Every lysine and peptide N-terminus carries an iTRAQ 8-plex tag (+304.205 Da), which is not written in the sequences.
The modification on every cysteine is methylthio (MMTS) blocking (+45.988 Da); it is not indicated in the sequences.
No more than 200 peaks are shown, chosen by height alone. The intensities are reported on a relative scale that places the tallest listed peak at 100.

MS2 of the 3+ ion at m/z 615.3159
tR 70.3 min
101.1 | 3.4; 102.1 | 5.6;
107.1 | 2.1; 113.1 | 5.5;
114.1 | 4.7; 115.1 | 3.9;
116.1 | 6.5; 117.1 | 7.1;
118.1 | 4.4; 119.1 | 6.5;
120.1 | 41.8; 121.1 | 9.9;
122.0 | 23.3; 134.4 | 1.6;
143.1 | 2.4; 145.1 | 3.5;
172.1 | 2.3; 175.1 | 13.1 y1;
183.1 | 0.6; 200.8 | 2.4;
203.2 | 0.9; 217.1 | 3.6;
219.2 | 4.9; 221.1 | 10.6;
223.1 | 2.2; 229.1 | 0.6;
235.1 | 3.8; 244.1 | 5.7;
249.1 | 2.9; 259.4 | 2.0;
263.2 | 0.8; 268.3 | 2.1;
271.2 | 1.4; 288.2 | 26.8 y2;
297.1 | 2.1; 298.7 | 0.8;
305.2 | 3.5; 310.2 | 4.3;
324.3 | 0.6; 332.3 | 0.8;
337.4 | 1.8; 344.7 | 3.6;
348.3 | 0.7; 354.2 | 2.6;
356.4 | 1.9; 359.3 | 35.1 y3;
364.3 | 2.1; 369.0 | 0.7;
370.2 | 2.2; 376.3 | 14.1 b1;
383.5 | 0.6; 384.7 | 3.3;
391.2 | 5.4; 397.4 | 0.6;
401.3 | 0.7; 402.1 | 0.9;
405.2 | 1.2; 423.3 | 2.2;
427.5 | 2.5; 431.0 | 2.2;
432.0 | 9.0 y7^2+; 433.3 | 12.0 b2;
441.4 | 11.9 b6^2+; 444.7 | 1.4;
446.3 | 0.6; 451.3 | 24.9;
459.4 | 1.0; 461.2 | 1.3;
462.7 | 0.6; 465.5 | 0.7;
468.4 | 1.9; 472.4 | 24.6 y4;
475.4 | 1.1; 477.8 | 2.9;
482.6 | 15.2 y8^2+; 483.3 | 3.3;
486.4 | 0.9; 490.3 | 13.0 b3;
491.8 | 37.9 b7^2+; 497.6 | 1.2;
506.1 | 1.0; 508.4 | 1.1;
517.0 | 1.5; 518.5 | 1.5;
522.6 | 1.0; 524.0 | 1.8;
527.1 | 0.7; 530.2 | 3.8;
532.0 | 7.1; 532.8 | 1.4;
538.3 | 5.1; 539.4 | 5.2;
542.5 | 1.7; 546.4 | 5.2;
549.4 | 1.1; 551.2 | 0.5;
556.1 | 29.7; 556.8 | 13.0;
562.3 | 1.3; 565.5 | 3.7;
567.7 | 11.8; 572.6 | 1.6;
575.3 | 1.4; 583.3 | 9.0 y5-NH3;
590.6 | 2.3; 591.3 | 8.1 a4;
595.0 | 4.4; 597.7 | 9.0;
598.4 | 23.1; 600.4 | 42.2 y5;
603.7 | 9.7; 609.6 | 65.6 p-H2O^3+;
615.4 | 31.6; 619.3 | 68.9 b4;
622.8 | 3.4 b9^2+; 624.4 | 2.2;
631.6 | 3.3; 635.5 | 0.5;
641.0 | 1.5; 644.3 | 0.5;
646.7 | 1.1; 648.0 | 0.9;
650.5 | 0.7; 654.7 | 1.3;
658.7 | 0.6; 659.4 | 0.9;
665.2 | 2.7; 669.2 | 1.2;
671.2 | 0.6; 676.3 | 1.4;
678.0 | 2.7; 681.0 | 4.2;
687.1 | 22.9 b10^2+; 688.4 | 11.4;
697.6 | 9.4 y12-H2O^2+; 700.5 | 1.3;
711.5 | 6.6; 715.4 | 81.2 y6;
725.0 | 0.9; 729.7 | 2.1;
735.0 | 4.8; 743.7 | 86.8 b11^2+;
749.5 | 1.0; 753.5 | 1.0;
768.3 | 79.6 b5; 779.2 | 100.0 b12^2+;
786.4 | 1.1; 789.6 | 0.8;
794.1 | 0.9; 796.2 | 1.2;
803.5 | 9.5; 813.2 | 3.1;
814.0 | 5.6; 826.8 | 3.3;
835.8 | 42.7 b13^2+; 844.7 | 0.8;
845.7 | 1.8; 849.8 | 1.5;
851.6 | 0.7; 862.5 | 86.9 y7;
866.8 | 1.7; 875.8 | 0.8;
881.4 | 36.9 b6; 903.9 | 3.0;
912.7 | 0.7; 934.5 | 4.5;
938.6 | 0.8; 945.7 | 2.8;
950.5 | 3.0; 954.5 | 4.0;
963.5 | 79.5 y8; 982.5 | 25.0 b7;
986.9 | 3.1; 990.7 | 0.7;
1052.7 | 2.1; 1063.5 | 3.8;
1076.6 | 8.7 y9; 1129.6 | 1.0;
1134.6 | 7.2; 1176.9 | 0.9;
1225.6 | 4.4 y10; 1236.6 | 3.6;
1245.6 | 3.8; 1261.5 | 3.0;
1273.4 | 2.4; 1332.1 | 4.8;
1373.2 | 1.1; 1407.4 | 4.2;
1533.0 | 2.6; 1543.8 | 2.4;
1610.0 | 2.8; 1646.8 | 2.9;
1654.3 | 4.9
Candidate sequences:
1) AGGECLTFDQLALR [99%]
Mods: only the fixed ones | Elemental formula: C72[13C]7H130N21[15N]O24S2 | Precursor error: -0.9 ppm | Bond coverage: 13 of 13 | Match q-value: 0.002 | Stretches of unproven order: none

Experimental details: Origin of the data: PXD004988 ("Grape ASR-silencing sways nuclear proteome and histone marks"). The sample was taken from Vitis vinifera. Sample details: strain: 41B embryogenic cell line; material: nuclei of embryogenic suspension cells; medium: half-strength MS medium with glycerol, maltose and naphthoxyacetic acid; extract: NaCl fraction (nucleosolic proteins); itraq mix: wild type (4 channels) and VvMSA-RNAi (4 channels). The proteins were cleaved with trypsin. MS/MS acquired on LTQ Orbitrap Velos. Low-resolution MS/MS; allow 0.5 m/z on fragment masses.